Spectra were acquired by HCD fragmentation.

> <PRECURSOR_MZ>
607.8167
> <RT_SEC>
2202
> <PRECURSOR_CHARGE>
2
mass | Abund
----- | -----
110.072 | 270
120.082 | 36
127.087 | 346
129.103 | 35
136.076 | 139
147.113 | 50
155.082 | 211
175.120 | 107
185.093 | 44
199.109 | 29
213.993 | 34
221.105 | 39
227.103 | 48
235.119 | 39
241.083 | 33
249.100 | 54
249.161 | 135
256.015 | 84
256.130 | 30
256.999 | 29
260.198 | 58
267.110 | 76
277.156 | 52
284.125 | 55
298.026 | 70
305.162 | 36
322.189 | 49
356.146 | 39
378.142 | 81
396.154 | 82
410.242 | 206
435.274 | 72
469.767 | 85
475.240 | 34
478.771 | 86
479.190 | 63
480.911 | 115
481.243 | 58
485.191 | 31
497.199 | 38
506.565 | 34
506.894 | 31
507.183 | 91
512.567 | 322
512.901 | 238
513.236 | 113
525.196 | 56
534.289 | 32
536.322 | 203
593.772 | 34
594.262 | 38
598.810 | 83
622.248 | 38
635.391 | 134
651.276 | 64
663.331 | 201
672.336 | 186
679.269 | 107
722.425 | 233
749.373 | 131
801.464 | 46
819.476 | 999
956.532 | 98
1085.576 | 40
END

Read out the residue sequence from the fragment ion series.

Precursor: m/z 607.8167; charge: 2+; neutral mass: 1213.619 Da.

y ladder, starting at 19.018 for water plus a proton, read from the C-terminus:
y1 175.120: +156.102 = R
y2 322.189: +147.069 = F
y3 435.274: +113.085 = L/I
y4 536.322: +101.048 = T
y5 635.391: +99.069 = V
y6 722.425: +87.034 = S
y7 819.476: +97.051 = P
y8 956.532: +137.056 = H
y9 1085.576: +129.044 = E
Between the last y ion and the whole peptide (MH+): 129.05 = E

Calculated mass 1213.609 Da; matched peptide EEHPSVTLFR. The ladders do not distinguish L from I.

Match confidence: firm, 99%
Ions assigned:
* 819.476 = y7+
* 110.072 = imm. H
* 722.425 = y6+
* 410.242 = y7++
* 536.322 = y4+
* 635.391 = y5+
* 175.120 = y1+
* 956.532 = y8+
* 478.771 = y8++
* 469.767 = y8-H2O++
* 598.810 = parent-H2O++
* 396.154 = b3+
* 378.142 = b3-H2O+
* 267.110 = int. EH
* 435.274 = y3+
* 249.100 = int. EH-H2O
* 322.189 = y2+
* 801.464 = y7-H2O+
* 185.093 = int. PS
* 1085.576 = y9+
* 235.119 = int. HP
* 120.082 = imm. F
* 305.162 = y2-NH3+
* 241.083 = b2-H2O+
* 534.289 = y9-H2O++